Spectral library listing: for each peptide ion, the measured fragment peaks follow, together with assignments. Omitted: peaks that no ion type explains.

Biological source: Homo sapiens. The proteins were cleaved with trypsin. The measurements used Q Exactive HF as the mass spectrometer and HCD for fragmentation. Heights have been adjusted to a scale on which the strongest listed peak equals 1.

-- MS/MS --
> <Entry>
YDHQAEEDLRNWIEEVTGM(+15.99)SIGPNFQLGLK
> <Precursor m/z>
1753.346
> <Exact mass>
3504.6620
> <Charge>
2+
mass:544.211 int:0.19 id:b4
mass:558.363 int:0.19 id:y5
mass:705.428 int:0.24 id:y6
mass:744.290 int:0.17 id:b6
mass:873.332 int:0.16 id:b7
mass:916.528 int:0.38 id:y8
mass:973.546 int:1.00 id:y9
mass:988.362 int:0.87 id:b8
mass:1086.638 int:0.16 id:y10
mass:1173.669 int:0.26 id:y11
mass:1174.664 int:0.29 id:y11 M+1
mass:1414.768 int:0.17 id:y14-CH4SO
mass:1415.778 int:0.19 id:y14-CH4SO M+1
mass:1478.776 int:0.19 id:y14
mass:1479.774 int:0.23 id:y14 M+1
mass:1670.768 int:0.27 id:b13
mass:1671.782 int:0.38 id:y29++
mass:1799.825 int:0.22 id:b14
mass:1928.871 int:0.21 id:b15
mass:1929.859 int:0.39 id:b15 M+1
mass:2027.941 int:0.19 id:b16
Assignment confidence: almost certain, 99%

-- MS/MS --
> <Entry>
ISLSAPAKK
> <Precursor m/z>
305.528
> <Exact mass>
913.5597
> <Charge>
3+
mass:70.066 int:0.14 id:immonium P
mass:74.061 int:0.01 id:y1++
mass:84.081 int:0.10 id:immonium K-NH3
mass:86.097 int:1.00 id:immonium L/I
mass:129.102 int:0.12 id:y1-H2O
mass:130.086 int:0.04 id:y1-NH3
mass:131.081 int:0.01 id:internal SA-CO
mass:147.113 int:0.09 id:y1
mass:159.076 int:0.02 id:internal SA
mass:169.098 int:0.01 id:internal AP
mass:173.128 int:0.31 id:a2
mass:183.112 int:0.02 id:b2-H2O
mass:200.139 int:0.01 id:internal AK
mass:201.123 int:0.07 id:b2
mass:222.152 int:0.02 id:y4++
mass:249.160 int:0.05 id:y5-NH3++
mass:275.208 int:0.02 id:y2
mass:297.192 int:0.05 id:internal PAK
mass:443.298 int:0.09 id:y4
mass:514.337 int:0.02 id:y5
mass:601.366 int:0.13 id:y6
Assignment confidence: almost certain, 99%

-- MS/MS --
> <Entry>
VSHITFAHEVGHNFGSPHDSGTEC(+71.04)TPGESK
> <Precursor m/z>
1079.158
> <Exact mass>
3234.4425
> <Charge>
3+
mass:234.146 int:0.25 id:y2
mass:306.156 int:0.25 id:b3-H2O
mass:324.167 int:0.66 id:b3
mass:409.253 int:0.10 id:a4
mass:437.251 int:0.26 id:b4
mass:499.252 int:0.10 id:y5-H2O
mass:517.263 int:1.00 id:y5
mass:538.297 int:0.13 id:b5
mass:618.308 int:0.16 id:y6
mass:756.407 int:0.20 id:b7
mass:758.317 int:0.22 id:y14++
mass:758.821 int:0.24 id:y14++ M+1
mass:792.353 int:0.20 id:y7
mass:851.910 int:0.10 id:b16-H2O++
mass:852.410 int:0.14 id:b16-NH3++
mass:893.465 int:0.10 id:b8
mass:977.973 int:0.10 id:b18++
mass:1017.123 int:0.12 id:y28+++
mass:1017.465 int:0.37 id:y28+++ M+1
mass:1022.503 int:0.23 id:b9
mass:1070.495 int:0.18 id:b20-NH3++
mass:1073.153 int:0.13 id:precursor-H2O+++
mass:1073.484 int:0.52 id:precursor-NH3+++
mass:1121.566 int:0.17 id:b10
mass:1166.496 int:0.37 id:y11
mass:1171.991 int:0.11 id:y22++
mass:1240.532 int:0.14 id:y23++
mass:1241.034 int:0.36 id:y23++ M+1
mass:1276.067 int:0.15 id:y24++
mass:1281.530 int:0.26 id:y12
mass:1315.637 int:0.12 id:b12
mass:1349.578 int:0.15 id:y25++
mass:1391.608 int:0.10 id:y26-NH3++
mass:1401.583 int:0.26 id:y13-NH3
mass:1418.582 int:0.10 id:y13
mass:1456.651 int:0.12 id:y27++
mass:1457.145 int:0.24 id:y27++ M+1
mass:1501.649 int:0.10 id:b28++
mass:1515.646 int:0.35 id:y14
mass:1659.691 int:0.11 id:y16
mass:1702.792 int:0.12 id:b16-H2O
Assignment confidence: almost certain, 99%

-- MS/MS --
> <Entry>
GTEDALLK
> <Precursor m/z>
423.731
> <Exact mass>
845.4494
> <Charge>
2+
mass:74.061 int:0.20 id:immonium T
mass:84.045 int:0.17 id:immonium E-H2O
mass:84.081 int:0.35 id:immonium K-NH3
mass:86.097 int:1.00 id:immonium L/I
mass:88.040 int:0.15 id:immonium D
mass:102.055 int:0.19 id:immonium E
mass:129.103 int:0.40 id:y1-H2O
mass:130.086 int:0.23 id:y1-NH3
mass:131.082 int:0.28 id:a2
mass:141.066 int:0.13 id:b2-H2O
mass:147.113 int:0.35 id:y1
mass:159.077 int:0.33 id:b2
mass:260.197 int:0.13 id:y2
mass:300.156 int:0.06 id:internal DAL
mass:316.116 int:0.07 id:internal EDA
mass:373.282 int:0.05 id:y3
mass:444.314 int:0.07 id:y4
mass:559.342 int:0.12 id:y5
mass:670.372 int:0.04 id:y6-H2O
mass:688.387 int:0.18 id:y6
Assignment confidence: almost certain, 99%